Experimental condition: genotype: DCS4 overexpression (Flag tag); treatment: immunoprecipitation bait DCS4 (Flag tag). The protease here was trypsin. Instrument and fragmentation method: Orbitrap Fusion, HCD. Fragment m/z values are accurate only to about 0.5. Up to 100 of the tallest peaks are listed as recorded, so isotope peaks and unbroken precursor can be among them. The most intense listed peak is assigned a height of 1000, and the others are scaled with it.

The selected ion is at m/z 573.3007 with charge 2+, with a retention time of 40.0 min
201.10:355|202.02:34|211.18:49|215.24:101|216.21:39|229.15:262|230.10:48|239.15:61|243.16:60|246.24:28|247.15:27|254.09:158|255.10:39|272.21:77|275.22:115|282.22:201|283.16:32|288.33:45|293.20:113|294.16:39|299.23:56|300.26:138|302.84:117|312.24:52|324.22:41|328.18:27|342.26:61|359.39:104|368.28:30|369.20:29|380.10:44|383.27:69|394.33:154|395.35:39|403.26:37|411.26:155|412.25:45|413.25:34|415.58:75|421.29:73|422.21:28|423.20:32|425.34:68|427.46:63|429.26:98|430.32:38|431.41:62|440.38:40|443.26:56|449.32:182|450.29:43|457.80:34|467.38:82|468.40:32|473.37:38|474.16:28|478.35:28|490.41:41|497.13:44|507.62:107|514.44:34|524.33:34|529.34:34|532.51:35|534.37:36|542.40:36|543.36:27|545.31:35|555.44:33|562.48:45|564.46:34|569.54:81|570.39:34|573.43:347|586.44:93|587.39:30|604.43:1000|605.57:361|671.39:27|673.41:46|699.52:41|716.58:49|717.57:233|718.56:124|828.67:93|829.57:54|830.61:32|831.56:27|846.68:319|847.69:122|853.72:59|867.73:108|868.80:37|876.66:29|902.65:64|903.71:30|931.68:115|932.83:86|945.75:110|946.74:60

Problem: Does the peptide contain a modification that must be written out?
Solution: No, there is none to report.

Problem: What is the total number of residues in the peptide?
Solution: 10 residues long.

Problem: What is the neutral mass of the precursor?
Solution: The neutral mass is 1144.587 Da, from (m/z − 1.00728) × 2.

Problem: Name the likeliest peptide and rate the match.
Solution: EAVELPLTHH [0.99]

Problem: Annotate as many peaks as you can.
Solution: 201.10 b2, 272.21 a3, 275.22 y2-H2O, 282.22 b3-H2O, 293.20 y2, 300.26 b3, 302.84 y5^2+, 359.39 y6^2+, 394.33 y3, 395.35 y3 13C, 411.26 b4-H2O, 412.25 b4-H2O 13C, 429.26 b4, 430.32 b4 13C, 507.62 y4, 542.40 b5, 586.44 y5-H2O, 587.39 y5-H2O 13C, 604.43 y5, 605.57 y5 13C, 699.52 y6-H2O, 717.57 y6, 718.56 y6 13C, 846.68 y7, 847.69 y7 13C, 853.72 b8, 945.75 y8, 946.74 y8 13C

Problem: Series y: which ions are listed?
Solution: y2, y3, y4, y5, y6, y7 and y8.